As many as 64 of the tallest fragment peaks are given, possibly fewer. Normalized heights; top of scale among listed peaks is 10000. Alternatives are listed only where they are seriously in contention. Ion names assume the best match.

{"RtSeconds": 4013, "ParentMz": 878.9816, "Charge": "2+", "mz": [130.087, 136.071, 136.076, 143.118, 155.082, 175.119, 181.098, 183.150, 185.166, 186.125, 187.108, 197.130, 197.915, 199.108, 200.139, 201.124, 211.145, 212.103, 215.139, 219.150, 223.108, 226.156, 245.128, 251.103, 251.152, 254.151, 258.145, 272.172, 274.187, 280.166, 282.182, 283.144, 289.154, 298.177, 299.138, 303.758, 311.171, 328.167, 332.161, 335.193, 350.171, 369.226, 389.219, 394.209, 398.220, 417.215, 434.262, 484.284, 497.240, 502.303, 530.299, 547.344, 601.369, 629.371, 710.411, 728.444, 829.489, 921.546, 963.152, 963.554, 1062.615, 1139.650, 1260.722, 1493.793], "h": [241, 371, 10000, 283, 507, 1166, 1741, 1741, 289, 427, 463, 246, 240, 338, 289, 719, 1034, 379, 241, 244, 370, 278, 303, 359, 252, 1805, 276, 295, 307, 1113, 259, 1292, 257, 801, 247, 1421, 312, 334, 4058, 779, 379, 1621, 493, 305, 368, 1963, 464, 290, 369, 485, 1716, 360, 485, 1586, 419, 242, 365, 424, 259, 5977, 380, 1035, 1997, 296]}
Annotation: 335.193 is y3 +STK; 434.262 is y4 +V; 547.344 is y5 +I; 710.411 is y6 +Y; 963.554 is y9 +PGV; 1062.615 is y10 +V; 1260.722 is y12 +PT; 187.108 is b2 +VS; 350.171 is b3 +Y; 497.240 is b4 +F; 130.087 is y1-NH3; 332.161 is b3-H2O; 155.082 is internal PG; 181.098 is internal PT-H2O; 197.130 is internal VP; 199.108 is internal PT; 201.124 is internal TV; 223.108 is internal SY-CO; 245.128 is internal FP; 251.103 is internal SY; 254.151 is internal VPG; 280.166 is internal PTV-H2O; 298.177 is internal PTV; 417.215 is internal PGVY; 530.299 is internal PGVYI; 629.371 is internal PGVYIV; 136.076 is imm. Y
Candidate: VSYFPTVPGVYIVSTK - 0.99
Mods: none | Chemical formula: C85H129N17O23 | Calculated monoisotopic mass: 1755.9447 Da | Precursor error: +2.2 ppm | From protein: Filamin B (FLNB, A0A5F5PVA4) | Protein positions: 2090-2105 | Order taken from the database: V1-S2, P5-T6, P8-V10, S14-K16

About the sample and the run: Sample: Equus caballus. Proteolysis: trypsin. Instrument | Q Exactive HF.